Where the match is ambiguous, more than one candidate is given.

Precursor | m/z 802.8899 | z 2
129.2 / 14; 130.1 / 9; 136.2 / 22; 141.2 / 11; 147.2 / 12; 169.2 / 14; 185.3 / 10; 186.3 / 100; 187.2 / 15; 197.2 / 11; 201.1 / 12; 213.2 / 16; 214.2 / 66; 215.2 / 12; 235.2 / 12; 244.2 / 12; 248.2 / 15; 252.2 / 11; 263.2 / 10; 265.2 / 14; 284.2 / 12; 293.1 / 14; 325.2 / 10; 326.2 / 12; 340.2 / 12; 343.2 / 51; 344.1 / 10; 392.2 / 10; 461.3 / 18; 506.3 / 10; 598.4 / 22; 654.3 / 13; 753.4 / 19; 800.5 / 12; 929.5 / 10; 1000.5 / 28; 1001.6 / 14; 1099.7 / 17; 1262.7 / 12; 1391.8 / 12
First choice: NVEYVAEAMHNVTK
Certainty: 99%
Theoretical neutral mass: 1603.7664 Da
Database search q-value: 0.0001
Protein: Aspartate aminotransferase (412675, A0A7M7R6C8)
Residues: 416-429
Order taken from the database: N1-V2, A8-M9, N11-V12
Peaks accounted for:
129.2 / 14 = y1-H2O; 130.1 / 9 = unassigned; 136.2 / 22 = imm. Y; 141.2 / 11 = unassigned; 147.2 / 12 = y1; 169.2 / 14 = unassigned; 185.3 / 10 = unassigned; 186.3 / 100 = a2; 187.2 / 15 = unassigned; 197.2 / 11 = b2-NH3; 201.1 / 12 = unassigned; 213.2 / 16 = unassigned; 214.2 / 66 = b2; 215.2 / 12 = unassigned; 235.2 / 12 = unassigned; 244.2 / 12 = unassigned; 248.2 / 15 = y2; 252.2 / 11 = unassigned; 263.2 / 10 = unassigned; 265.2 / 14 = unassigned; 284.2 / 12 = unassigned; 293.1 / 14 = unassigned; 325.2 / 10 = b3-H2O; 326.2 / 12 = b3-NH3; 340.2 / 12 = unassigned; 343.2 / 51 = b3; 344.1 / 10 = unassigned; 392.2 / 10 = unassigned; 461.3 / 18 = y4; 506.3 / 10 = b4; 598.4 / 22 = y5; 654.3 / 13 = unassigned; 753.4 / 19 = unassigned; 800.5 / 12 = y7; 929.5 / 10 = y8; 1000.5 / 28 = y9; 1001.6 / 14 = y9 isotope; 1099.7 / 17 = y10; 1262.7 / 12 = y11; 1391.8 / 12 = y12

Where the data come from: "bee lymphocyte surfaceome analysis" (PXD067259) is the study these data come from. The sample was prepared from Apis mellifera. The sample: material: hemocytes; extract: cell-surface tryptic shaving peptides. The peptides come from proteins digested with trypsin. Spectra were acquired by HCD fragmentation; the instrument was Orbitrap Exploris 240. Expect fragment mass errors of up to 0.5 m/z.